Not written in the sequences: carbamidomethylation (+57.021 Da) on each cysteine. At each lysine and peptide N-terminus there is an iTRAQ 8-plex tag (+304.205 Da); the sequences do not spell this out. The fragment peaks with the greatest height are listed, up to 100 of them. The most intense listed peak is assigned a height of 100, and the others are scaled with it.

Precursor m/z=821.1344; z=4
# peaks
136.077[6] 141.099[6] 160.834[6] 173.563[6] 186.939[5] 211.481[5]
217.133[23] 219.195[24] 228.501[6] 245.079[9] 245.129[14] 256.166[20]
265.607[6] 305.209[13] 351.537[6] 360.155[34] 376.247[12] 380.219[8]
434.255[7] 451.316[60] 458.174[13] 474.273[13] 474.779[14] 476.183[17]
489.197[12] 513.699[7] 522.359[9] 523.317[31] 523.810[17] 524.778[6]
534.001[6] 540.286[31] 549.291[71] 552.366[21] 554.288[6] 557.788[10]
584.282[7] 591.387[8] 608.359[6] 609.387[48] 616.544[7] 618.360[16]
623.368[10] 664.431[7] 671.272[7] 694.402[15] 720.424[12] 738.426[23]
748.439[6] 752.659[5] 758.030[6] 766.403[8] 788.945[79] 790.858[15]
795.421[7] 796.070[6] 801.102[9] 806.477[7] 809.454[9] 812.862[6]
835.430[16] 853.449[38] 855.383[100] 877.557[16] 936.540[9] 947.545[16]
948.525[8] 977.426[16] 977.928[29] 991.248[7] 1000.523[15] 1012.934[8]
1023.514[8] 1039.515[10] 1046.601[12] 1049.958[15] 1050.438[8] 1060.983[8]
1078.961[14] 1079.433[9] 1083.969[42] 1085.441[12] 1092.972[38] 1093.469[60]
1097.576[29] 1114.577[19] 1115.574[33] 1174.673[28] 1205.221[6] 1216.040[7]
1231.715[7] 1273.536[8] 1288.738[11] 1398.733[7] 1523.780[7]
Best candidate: AFPQCSFDHWEPM[Oxidation]SGSPFDEGTK - 99%
Mods: oxidation on M13 | Intensity explained: 53% | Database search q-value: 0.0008 | From protein: Tr-type G domain-containing protein (PTTT1_LOCUS10886, A0A8J9X1A3) | Location: 699-721 | Order not shown by the fragments: P3-Q4, C5-W10, P12-M13, S14-S16
Annotation: y(1) = 451.316 | y(2) = 552.366 | y(3) = 609.387 | y(4) = 738.426 | y(5) = 853.449 | y(6) = 1000.523 | y(7) = 1097.576 | y(7)++ = 549.291 | b(1) = 376.247 | b(2) = 523.317 | b(4) = 748.439 | b(10)++ = 790.858 | b(11)++ = 855.383 | b(13)++ = 977.426 | b(16)++ = 1092.972 | y(4)-H2O = 720.424 | y(5)-H2O = 835.430 | y(7)-H2O++ = 540.286 | b(16)-H2O++ = 1083.969 | int FP-CO = 217.133 | int FP = 245.129 | int PFD = 360.155 | int PM[Oxidation]SGS = 476.183 | int PFDE = 489.197 | whole tag = 305.209 | b(13)++ isotope = 977.928 | b(16)++ isotope = 1093.469

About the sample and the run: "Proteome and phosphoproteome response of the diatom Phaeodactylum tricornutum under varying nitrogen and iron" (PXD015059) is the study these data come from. Sample origin: Phaeodactylum tricornutum. Recorded for this sample: material: cells. Digestion: trypsin. Acquisition instrument: LTQ Orbitrap Velos.